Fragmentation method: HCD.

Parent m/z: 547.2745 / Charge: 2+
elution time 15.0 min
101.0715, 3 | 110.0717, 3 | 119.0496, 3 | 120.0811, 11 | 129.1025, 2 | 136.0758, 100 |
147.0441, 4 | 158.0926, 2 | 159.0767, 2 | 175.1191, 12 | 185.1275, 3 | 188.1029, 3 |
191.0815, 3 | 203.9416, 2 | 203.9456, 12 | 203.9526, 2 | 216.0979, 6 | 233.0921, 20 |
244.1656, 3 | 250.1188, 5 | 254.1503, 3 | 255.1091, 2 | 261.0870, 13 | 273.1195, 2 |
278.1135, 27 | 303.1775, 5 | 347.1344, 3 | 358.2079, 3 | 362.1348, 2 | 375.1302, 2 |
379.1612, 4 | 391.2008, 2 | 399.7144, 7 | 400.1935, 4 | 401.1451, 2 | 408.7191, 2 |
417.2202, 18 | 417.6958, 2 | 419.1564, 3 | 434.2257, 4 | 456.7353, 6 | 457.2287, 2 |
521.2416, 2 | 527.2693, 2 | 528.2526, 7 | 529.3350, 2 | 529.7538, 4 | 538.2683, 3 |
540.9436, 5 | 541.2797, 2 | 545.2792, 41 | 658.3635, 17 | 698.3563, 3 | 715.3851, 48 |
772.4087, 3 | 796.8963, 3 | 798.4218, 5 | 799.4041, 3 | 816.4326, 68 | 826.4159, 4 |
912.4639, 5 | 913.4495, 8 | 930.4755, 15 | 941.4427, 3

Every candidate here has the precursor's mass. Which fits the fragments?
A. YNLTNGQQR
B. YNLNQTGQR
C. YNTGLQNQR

YNTGLQNQR, choice C. The b and y ions that match come to 7 for A, 7 for B and 11 for C.

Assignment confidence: 0.99
Peak identities:
y1: 175.1191
y2: 303.1775
y3: 417.2202
y4: 545.2792
y5: 658.3635
y6: 715.3851
y7: 816.4326
y7++: 408.7191
y8: 930.4755
b2: 278.1135
b3: 379.1612
y1-NH3: 158.0926
y3-NH3: 400.1935
y4-H2O: 527.2693
y4-NH3: 528.2526
y6-NH3: 698.3563
y7-H2O: 798.4218
y7-NH3: 799.4041
y7-H2O++: 399.7144
y8-H2O: 912.4639
y8-NH3: 913.4495
y8-H2O++: 456.7353
y8-NH3++: 457.2287
b2-NH3: 261.0870
b3-NH3: 362.1348
b4-NH3: 419.1564
a2: 250.1188
precursor-H2O++: 538.2683
internal TG: 159.0767
internal NT-CO: 188.1029
internal NT: 216.0979
internal NTG-H2O: 255.1091
internal NTG: 273.1195
immonium Q: 101.0715
immonium Y: 136.0758